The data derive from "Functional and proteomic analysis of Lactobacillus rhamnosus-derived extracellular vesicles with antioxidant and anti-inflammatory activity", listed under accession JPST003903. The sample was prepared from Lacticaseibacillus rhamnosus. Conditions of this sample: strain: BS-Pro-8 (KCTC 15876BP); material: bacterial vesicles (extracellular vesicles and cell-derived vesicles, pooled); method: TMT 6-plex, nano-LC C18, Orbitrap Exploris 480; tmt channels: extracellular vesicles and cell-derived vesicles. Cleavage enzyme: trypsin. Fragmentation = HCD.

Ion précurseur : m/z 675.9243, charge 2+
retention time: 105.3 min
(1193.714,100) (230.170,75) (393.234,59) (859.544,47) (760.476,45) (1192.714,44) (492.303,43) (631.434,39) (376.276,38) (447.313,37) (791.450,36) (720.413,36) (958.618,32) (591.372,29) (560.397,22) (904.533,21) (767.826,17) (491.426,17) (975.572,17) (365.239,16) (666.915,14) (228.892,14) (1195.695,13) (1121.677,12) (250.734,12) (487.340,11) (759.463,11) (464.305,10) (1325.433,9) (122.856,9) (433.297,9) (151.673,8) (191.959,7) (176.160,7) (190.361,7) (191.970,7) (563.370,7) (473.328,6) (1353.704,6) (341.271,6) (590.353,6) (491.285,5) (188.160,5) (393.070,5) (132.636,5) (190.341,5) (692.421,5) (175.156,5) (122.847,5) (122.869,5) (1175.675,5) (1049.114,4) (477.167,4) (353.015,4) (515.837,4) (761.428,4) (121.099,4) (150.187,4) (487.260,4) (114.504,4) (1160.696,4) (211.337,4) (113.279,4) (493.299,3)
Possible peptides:
#1 (+229.16)-YVVEALAK(+229.16) | 0.99
Modifications: a TMT 6/10/11-plex tag on the N-terminus and a TMT 6/10/11-plex tag on K8; Calculated mass: 1349.8324 Da; Cleavages seen: 7 of 7; Measured neutral mass: 1349.834 Da; Order not fixed by the main ion series: none
Peaks accounted for: 230.170 whole tag, 365.239 a1, 376.276 y1, 393.234 b1, 447.313 y2, 464.305 a2, 492.303 b2, 560.397 y3, 563.370 a3, 591.372 b3, 631.434 y4, 666.915 precursor-18^2+, 692.421 a4, 720.413 b4, 760.476 y5, 791.450 b5, 859.544 y6, 904.533 b6, 958.618 y7, 975.572 b7